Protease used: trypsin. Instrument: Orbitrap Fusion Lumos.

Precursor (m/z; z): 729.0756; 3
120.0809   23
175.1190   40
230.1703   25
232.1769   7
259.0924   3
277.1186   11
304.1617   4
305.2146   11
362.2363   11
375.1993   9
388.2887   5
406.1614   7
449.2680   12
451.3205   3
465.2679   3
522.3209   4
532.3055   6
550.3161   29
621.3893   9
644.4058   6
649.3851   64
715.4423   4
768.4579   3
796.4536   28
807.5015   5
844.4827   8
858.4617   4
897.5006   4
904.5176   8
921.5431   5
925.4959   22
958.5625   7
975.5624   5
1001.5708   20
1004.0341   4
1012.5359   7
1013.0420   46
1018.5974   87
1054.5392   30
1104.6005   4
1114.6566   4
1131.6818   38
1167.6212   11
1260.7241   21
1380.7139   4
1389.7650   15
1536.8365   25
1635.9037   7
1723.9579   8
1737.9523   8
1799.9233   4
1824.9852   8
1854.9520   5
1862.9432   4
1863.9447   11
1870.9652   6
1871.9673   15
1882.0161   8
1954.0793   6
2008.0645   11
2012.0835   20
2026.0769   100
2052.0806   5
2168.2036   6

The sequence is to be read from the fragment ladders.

The neutral mass of the precursor (m/z 729.0756, 3+) is 2184.205 Da.

y series, C-terminal residue first, counted from water plus a proton (19.018):
y1 175.1190: +156.1012 = R
y2 304.1617: +129.0427 = E
y3 375.1993: +71.0376 = A
y4 807.5015: +432.3022 = K(+304.21)
y5 921.5431: +114.0416 = N
y6 1018.5974: +97.0543 = P
y7 1131.6818: +113.0844 = L/I
y8 1260.7241: +129.0423 = E
y9 1389.7650: +129.0409 = E
y10 1536.8365: +147.0715 = F
y11 1635.9037: +99.0672 = V
Remaining mass between the last y ion and MH+: 549.31 = tentatively M + N, after taking off the terminal +304.21, order unknown

From a start of one proton (1.007), the b ions read from the N-terminal end:
b1 362.2363: +361.2290 = G with the terminal +304.21
b2 449.2680: +87.0317 = S
b3 550.3161: +101.0481 = T
b4 649.3851: +99.0690 = V
b5 796.4536: +147.0685 = F
b6 925.4959: +129.0423 = E
b7 1054.5392: +129.0433 = E
b8 1167.6212: +113.0820 = L/I

The matching peptide is [+304.2071]-GSTVFEELPNK[+304.2071]AER; 2184.204 Da is its calculated mass. The steps do not tell L from I, so the letters chosen there are not shown by the ladders.

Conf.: very strong
Annotation: y6 1018.5974, b4 649.3851, y1 175.1190, y7 1131.6818, b7 1054.5392, b3 550.3161, b5 796.4536, y10 1536.8365, F immonium 120.0809, b6 925.4959, y8 1260.7241, y6-NH3 1001.5708, y9 1389.7650, b2 449.2680, cleaved tag 305.2146, int FE 277.1186, b8 1167.6212, b1 362.2363, a4 621.3893, y3 375.1993, int PNK[+304.2071]AE 844.4827, y5-NH3 904.5176, y11 1635.9037, int FEE 406.1614, b3-H2O 532.3055, int PNK[+304.2071] 644.4058, y5 921.5431, y4 807.5015, a3 522.3209, y2 304.1617, int PNK[+304.2071]A 715.4423, y7-NH3 1114.6566, b11-NH3++ 897.5006, int EE 259.0924, a5 768.4579